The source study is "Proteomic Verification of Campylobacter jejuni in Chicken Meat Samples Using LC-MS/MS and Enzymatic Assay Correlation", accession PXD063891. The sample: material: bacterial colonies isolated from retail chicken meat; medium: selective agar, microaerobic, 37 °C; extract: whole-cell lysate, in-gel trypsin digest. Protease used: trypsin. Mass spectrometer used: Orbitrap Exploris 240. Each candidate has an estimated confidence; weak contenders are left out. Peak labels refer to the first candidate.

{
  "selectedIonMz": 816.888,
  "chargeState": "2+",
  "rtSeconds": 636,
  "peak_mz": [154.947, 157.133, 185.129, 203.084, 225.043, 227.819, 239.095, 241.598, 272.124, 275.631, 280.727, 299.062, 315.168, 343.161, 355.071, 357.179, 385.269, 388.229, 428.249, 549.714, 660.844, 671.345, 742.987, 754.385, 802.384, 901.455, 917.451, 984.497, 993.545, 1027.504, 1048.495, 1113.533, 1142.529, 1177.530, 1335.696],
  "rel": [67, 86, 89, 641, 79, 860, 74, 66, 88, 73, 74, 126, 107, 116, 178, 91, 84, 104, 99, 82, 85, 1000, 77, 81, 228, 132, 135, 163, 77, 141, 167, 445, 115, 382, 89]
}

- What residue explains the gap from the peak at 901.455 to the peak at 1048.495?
  The gap comes to 147.040. The residue that fits is methionine (M) with oxidation, residue mass 147.035.

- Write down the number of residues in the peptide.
  It contains 15 residues.

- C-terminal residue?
  R = arginine.

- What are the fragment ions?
  388.229 = y3; 671.345 = y6; 802.384 = y7; 901.455 = y8; 1048.495 = y9; 1177.530 = y10; 185.129 = b2; 357.179 = b4; 984.497 = y9-CH4SO; 1113.533 = y10-CH4SO; 157.133 = a2; 272.124 = int(DGV); 343.161 = int(ENV)

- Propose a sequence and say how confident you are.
  LADGVEM[Oxidation]VMPGENVR
Probability correct: 0.98

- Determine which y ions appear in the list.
  y3, y6, y7, y8, y9 and y10.

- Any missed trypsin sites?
  Zero.